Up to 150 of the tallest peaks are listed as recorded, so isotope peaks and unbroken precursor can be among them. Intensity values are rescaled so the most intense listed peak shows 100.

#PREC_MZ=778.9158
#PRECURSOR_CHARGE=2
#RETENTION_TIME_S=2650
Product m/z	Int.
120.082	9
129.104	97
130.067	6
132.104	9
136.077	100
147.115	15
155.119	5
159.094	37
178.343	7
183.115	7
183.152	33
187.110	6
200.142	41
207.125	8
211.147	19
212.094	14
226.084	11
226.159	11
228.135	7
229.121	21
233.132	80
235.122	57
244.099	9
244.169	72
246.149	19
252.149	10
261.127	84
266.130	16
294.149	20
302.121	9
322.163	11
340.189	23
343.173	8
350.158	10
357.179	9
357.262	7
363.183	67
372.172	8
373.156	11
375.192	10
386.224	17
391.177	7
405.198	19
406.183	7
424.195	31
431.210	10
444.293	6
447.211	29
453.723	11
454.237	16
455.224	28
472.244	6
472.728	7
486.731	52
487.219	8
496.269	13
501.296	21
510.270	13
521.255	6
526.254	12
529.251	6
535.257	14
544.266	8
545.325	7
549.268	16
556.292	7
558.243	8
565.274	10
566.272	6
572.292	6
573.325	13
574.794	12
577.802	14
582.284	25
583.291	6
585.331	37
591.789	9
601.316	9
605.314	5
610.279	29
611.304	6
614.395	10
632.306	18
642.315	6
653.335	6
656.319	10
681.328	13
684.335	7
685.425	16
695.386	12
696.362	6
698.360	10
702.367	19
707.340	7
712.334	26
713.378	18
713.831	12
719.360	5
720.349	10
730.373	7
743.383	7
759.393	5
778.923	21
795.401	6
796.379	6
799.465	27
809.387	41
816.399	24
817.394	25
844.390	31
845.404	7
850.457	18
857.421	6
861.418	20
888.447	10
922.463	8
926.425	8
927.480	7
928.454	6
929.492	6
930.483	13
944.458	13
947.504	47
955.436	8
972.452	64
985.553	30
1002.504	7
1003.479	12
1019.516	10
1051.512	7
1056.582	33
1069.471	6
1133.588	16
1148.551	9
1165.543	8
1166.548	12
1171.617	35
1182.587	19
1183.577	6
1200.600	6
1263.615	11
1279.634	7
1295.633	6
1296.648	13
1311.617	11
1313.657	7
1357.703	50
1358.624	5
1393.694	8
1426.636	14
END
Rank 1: AKWDAWNALGSLPK
Probability correct: 99%
Modified residues: none | Theoretical neutral mass: 1555.8147 Da | Precursor mass error: +1.5 ppm | Matched intensity: 25% | Cleavages seen: 12 of 13 | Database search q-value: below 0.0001 | Neutral mass: 1555.817 Da | Stretches of unproven order: A1-K2
Ion assignments:
* 129.10 = y1-H2O+
* 147.12 = y1+
* 159.09 = W immonium
* 183.12 = b2-NH3+
* 200.14 = b2+
* 226.16 = y2-H2O+
* 244.17 = y2+
* 372.17 = internal-AWN
* 373.16 = internal-WDA
* 386.22 = b3+
* 444.29 = y4+
* 501.30 = y5+
* 572.29 = b5+
* 577.80 = y11-NH3++
* 591.79 = b11-H2O++
* 614.40 = y6+
* 685.43 = y7+
* 778.92 = p++
* 799.47 = y8+
* 926.43 = b8-NH3+
* 985.55 = y9+
* 1056.58 = y10+
* 1171.62 = y11+
* 1182.59 = b11-H2O+
* 1200.60 = b11+
* 1296.65 = b12-NH3+
* 1313.66 = b12+
* 1357.70 = y12+
* 1393.69 = b13-NH3+
Further peaks fit a co-eluting peptide: YPYWPHQPIENL [z=2] - y1+ 132.10, y2+ 246.15, b2+ 261.13, y3+ 375.19, y5+ 585.33, b6+ 844.39, y8+ 947.50, y9+ 1133.59

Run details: Sample origin: Mus musculus. Sample conditions: material: liver; extract: carbamyl-lysine peptide immunoenrichment. Cleaved with trypsin. Fragmentation: HCD; instrument: Orbitrap Fusion Lumos.